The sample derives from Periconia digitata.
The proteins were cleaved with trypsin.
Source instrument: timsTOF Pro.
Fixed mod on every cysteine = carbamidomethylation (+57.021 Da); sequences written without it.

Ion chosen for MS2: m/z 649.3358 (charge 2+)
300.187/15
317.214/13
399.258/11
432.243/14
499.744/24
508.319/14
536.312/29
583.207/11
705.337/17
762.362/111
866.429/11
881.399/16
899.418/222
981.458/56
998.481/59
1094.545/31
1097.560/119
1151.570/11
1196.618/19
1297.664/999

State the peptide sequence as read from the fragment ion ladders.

For precursor m/z 649.3358 and charge 2+: neutral mass 1296.657 Da.

With water plus a proton (19.018) as the starting point, the y ladder from the C-terminus reads:
y ion 317.214: +298.196 = an unread stretch
y ion 432.243: +115.029 = D
y ion 705.337: +273.094 = a gap, perhaps S + W
y ion 762.362: +57.025 = G
y ion 899.418: +137.056 = H
y ion 998.481: +99.063 = V
y ion 1097.560: +99.079 = V
y ion 1196.618: +99.058 = V
Last y -> MH+ (whole peptide): 101.05 = T

Beginning at a proton (1.007), read the b ions from the N-terminus:
b ion 300.187: +299.180 = a gap, perhaps L/I + W
b ion 399.258: +99.071 = V
b ion 536.312: +137.054 = H
b ion 866.429: +330.117 = an unread stretch
b ion 981.458: +115.029 = D
b ion 1094.545: +113.087 = L/I
b ion 1151.570: +57.025 = G
Spacing between the final b ion and MH+ minus water: 128.08 = K

Putting the steps together: TVVVHG[273.094]DLGK. This is not a full sequence. L stands for leucine or isoleucine, which have the same mass.

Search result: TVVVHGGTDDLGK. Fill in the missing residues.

273.094 = GTD (calculated 273.096)
Peptide mass: 1296.667 Da (calculated).

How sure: very strong
Fragment assignments: [(300.187, "b3"), (317.214, "y3"), (399.258, "b4"), (432.243, "y4"), (499.744, "y10²⁺"), (508.319, "a5"), (536.312, "b5"), (705.337, "y7"), (762.362, "y8"), (866.429, "b9"), (881.399, "y9-H2O"), (899.418, "y9"), (981.458, "b10"), (998.481, "y10"), (1094.545, "b11"), (1097.560, "y11"), (1151.570, "b12"), (1196.618, "y12"), (1297.664, "p")]